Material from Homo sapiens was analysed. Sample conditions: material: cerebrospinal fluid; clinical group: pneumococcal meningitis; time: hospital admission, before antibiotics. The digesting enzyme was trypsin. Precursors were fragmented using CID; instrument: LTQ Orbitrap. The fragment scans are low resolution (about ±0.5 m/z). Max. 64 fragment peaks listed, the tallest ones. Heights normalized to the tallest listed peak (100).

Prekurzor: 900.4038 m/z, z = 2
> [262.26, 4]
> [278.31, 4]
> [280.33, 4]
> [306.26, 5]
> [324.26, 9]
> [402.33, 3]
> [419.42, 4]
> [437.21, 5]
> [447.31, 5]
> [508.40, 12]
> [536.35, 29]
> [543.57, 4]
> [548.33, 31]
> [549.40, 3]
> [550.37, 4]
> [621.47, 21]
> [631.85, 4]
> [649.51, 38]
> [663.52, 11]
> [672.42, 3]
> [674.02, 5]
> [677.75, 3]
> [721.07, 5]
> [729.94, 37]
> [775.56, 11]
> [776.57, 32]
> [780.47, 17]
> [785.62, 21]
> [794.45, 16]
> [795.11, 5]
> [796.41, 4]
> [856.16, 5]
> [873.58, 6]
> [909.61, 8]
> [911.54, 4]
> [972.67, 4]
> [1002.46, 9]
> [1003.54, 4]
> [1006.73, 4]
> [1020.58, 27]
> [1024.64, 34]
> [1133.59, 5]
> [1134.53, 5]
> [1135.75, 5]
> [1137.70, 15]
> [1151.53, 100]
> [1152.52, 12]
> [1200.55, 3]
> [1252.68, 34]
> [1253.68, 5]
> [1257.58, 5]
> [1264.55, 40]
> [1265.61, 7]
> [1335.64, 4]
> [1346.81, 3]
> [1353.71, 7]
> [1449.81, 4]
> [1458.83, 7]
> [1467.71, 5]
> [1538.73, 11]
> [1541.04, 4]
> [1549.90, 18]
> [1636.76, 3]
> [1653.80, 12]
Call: VIEH[+57.0215]IMEDLDTNADK
Assignment confidence: 0.75
Runners-up: something unlisted (0.25)
Matched peaks: {"262.26": "y2+", "447.31": "y4+", "548.33": "y5+", "663.52": "y6+", "776.57": "y7+", "1020.58": "y9+", "1151.53": "y10+", "1264.55": "y11+", "1458.83": "y12+", "729.94": "y12++", "794.45": "y13++", "536.35": "b4+", "649.51": "b5+", "780.47": "b6+", "909.61": "b7+", "1024.64": "b8+", "1137.70": "b9+", "1252.68": "b10+", "1353.71": "b11+", "1467.71": "b12+", "1538.73": "b13+", "1653.80": "b14+", "873.58": "y8-H2O+", "1002.46": "y9-H2O+", "1133.59": "y10-H2O+", "1134.53": "y10-NH3+", "785.62": "y13-H2O++", "324.26": "b3-H2O+", "1006.73": "b8-H2O+", "1335.64": "b11-H2O+", "1449.81": "b12-H2O+", "1636.76": "b14-NH3+", "508.40": "a4+", "621.47": "a5+", "549.40": "y5+ isotope", "1152.52": "y10+ isotope", "1253.68": "b10+ isotope", "1265.61": "y11+ isotope"}